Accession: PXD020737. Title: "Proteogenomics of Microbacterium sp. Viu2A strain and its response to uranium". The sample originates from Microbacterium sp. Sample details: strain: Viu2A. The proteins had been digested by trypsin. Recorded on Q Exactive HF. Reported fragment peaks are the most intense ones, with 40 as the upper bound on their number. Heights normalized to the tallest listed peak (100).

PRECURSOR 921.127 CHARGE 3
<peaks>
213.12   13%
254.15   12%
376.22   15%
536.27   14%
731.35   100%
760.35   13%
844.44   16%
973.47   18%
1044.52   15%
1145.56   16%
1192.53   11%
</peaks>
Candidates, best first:
1. GITANVVAPGFIETDMTAELPEETQK, toss-up, 60%
Precursor neutral mass: 2760.359 Da
Ion assignments:
mz,ion
254.15,b3-H2O
376.22,y3
731.35,y6
844.44,y7
973.47,y8
1044.52,y9
1145.56,y10